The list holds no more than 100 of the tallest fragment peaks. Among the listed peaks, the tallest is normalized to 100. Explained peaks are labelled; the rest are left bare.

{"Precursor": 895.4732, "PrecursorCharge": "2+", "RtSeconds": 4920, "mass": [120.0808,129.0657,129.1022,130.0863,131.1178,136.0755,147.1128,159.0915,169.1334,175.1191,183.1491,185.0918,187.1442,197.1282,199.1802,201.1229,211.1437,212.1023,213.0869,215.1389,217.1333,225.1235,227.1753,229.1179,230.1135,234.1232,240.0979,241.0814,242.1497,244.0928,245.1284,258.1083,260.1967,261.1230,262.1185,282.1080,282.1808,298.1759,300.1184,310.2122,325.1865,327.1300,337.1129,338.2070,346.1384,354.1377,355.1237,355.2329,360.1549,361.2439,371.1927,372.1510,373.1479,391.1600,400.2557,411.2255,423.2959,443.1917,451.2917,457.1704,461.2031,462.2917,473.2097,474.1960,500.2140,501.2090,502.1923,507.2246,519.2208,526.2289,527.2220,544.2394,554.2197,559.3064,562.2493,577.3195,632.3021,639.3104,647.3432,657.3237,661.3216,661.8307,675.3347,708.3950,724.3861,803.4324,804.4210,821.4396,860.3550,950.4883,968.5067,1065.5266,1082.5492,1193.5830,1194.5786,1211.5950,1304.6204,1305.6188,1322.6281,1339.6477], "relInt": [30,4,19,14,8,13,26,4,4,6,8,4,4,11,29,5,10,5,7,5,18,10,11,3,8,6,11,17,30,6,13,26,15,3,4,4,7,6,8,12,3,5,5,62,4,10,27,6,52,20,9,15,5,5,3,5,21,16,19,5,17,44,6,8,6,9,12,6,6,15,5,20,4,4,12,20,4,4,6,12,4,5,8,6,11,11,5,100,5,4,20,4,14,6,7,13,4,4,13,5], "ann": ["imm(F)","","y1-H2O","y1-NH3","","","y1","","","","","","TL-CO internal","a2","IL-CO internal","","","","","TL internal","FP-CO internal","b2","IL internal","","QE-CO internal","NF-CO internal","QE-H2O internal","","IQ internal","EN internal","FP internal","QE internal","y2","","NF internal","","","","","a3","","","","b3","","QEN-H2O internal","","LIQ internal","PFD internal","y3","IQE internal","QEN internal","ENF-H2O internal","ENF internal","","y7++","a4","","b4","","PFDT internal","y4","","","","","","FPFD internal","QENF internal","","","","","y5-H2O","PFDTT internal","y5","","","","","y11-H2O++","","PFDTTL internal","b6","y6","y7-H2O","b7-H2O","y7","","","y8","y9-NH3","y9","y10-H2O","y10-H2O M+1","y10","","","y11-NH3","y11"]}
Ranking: {"(-17.03)-QILIQENFPFDTTLK": "firm, 99%"}
PTMs: cyclisation to pyroglutamate on the N-terminus; Calculated monoisotopic mass: 1788.9298 Da; Precursor mass error: +1.1 ppm; Intensity explained: 73%; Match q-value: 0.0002; Protein: Oligopeptide/dipeptide ABC transporter, peptide-binding protein (TDE_1273, Q73N82); Residues: 365-379; Species: Treponema denticola; Observed mass: 1788.932 Da; Residues whose order the peaks leave open: Q1-I2

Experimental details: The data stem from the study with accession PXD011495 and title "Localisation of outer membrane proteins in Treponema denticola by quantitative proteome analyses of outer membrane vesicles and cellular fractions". Sample from Treponema denticola ATCC 35405. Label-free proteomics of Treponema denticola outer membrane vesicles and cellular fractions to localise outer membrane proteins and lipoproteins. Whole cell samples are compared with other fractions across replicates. Digestion enzyme: trypsin. Measured on Q Exactive.